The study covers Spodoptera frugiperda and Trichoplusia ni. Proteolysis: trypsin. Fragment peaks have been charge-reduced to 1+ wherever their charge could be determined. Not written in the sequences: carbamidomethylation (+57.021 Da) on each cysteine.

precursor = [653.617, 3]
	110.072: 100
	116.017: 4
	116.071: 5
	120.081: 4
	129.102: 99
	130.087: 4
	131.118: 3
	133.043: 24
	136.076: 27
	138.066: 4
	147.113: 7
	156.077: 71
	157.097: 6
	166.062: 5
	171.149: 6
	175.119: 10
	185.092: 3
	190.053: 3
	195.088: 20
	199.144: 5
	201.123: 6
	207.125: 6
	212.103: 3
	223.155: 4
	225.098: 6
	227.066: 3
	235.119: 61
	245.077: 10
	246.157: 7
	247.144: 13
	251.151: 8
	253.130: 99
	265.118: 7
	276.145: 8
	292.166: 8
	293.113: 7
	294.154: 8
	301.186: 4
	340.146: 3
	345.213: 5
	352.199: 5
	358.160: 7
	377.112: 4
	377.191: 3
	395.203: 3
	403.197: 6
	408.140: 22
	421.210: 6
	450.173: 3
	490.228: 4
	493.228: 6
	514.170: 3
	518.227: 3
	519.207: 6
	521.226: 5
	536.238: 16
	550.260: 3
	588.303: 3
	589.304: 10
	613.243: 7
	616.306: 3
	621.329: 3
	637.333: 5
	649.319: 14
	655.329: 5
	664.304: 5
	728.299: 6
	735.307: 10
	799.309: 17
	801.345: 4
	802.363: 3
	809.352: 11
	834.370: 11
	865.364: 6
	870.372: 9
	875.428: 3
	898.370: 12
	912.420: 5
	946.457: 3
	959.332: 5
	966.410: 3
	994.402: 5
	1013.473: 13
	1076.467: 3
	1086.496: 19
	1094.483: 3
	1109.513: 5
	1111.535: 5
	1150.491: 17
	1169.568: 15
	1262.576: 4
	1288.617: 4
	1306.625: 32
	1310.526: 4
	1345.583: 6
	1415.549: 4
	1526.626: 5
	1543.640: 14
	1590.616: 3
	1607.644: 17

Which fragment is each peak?
156.077 [y1], 253.130 [y2], 352.199 [y3], 728.299 [y6], 865.364 [y7], 966.410 [y8], 1150.491 [y10], 1310.526 [y11], 292.166 [b2], 421.210 [b3], 536.238 [b4], 649.319 [b5], 809.352 [b6], 1094.483 [b9], 1345.583 [b11], 1607.644 [b13], 138.066 [y1-H2O], 235.119 [y2-H2O], 550.260 [y5-CH4SO], 664.304 [y6-CH4SO], 1086.496 [y10-CH4SO], 403.197 [b3-H2O], 518.227 [b4-H2O], 519.207 [b4-NH3], 1076.467 [b9-H2O], 1543.640 [b13-CH4SO], 1590.616 [b13-NH3], 358.160 [internal EDI], 377.112 [internal NM[+15.9949]D], 408.140 [internal YED], 514.170 [internal HNM[+15.9949]D], 521.226 [internal YEDI], 110.072 [imm H], 133.043 [imm C(cam)], 136.076 [imm Y]

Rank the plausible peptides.
KYEDICPSTHNM[+15.9949]DVPH
Match probability: 99%

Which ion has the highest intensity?
Peak at m/z 110.072, assigned imm H: the immonium ion of histidine.

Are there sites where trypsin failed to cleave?
Yes: after K1 (1 in all).

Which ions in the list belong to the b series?
b2, b3, b4, b5, b6, b9, b11 and b13.